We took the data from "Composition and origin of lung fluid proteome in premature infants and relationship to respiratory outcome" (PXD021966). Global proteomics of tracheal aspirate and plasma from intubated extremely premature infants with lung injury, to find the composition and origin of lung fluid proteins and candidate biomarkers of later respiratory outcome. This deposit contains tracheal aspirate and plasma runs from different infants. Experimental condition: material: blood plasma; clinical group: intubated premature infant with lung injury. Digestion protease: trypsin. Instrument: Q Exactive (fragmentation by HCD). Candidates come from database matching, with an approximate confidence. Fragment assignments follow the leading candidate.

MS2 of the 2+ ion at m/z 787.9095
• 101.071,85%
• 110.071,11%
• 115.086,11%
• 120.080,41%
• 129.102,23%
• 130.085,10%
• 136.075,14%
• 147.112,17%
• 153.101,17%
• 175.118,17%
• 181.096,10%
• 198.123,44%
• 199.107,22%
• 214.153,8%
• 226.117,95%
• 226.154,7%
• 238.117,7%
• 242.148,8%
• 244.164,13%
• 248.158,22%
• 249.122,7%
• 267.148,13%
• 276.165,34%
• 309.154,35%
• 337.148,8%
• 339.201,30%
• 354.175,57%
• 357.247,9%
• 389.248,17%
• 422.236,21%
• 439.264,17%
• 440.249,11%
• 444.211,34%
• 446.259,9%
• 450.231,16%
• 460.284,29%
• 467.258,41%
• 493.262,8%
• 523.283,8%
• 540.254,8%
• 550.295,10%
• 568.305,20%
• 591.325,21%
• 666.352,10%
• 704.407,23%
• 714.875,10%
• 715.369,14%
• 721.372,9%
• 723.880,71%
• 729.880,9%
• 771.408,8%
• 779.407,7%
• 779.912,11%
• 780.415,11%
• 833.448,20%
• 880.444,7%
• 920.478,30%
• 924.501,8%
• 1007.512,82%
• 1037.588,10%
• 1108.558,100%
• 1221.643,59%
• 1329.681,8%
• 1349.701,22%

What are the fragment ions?
  101.071 a1
  175.118 y1
  198.123 a2
  214.153 internal QL-CO
  226.117 b2
  242.148 internal QL
  276.165 y2
  337.148 b3-NH3
  339.201 internal PQL
  354.175 b3
  389.248 y3
  439.264 a4
  440.249 internal PQLT
  450.231 b4-NH3
  460.284 y4
  467.258 b4
  550.295 b5-H2O
  568.305 b5
  591.325 y5
  666.352 y12-H2O^2
  704.407 y6
  714.875 y13-H2O^2
  715.369 y13-NH3^2
  723.880 y13^2
  833.448 y7
  920.478 y8
  1007.512 y9
  1108.558 y10
  1221.643 y11
  1349.701 y12

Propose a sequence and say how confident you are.
1) (+57.02)-APQLTSSELMAITR, probability 0.85
2) something else, probability 0.15